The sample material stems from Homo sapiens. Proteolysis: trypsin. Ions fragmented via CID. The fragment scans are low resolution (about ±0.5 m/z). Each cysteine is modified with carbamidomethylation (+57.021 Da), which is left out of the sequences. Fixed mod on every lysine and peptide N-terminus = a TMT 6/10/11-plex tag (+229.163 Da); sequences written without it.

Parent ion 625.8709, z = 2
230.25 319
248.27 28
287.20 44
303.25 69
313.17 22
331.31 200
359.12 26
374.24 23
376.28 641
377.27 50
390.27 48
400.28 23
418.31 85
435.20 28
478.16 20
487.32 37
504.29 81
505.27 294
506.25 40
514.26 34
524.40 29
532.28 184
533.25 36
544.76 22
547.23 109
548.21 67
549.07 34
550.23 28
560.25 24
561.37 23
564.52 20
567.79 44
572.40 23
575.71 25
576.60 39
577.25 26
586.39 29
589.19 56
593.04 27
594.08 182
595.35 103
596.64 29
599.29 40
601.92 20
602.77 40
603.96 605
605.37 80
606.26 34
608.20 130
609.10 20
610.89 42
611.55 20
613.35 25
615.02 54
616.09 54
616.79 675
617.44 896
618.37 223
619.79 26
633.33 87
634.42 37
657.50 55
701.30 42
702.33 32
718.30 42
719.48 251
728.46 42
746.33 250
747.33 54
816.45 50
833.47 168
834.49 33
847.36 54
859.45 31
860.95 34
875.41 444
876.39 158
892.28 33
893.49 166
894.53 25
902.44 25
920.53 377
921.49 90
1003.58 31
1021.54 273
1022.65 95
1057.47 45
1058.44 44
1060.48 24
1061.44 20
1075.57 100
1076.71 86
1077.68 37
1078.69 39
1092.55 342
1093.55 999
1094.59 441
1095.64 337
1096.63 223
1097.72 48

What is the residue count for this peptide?
Its length is 7 residues.

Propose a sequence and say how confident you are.
TSNTLEK
Assignment confidence: near certain, 99%

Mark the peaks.
303.25 a1 | 331.31 b1 | 376.28 y1 | 377.27 y1+i | 390.27 a2 | 400.28 b2-H2O | 418.31 b2 | 487.32 y2-H2O | 504.29 a3 | 505.27 y2 | 506.25 y2+i | 514.26 b3-H2O | 532.28 b3 | 533.25 b3+i | 605.37 a4 | 616.79 precursor-H2O²⁺ | 618.37 y3 | 633.33 b4 | 634.42 b4+i | 719.48 y4 | 728.46 b5-H2O | 746.33 b5 | 747.33 b5+i | 816.45 y5-NH3 | 833.47 y5 | 834.49 y5+i | 875.41 b6 | 876.39 b6+i | 920.53 y6 | 921.49 y6+i

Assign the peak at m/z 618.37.
The signal at m/z 618.37 is annotated y3: the last 3 residues (LEK), charge 1+.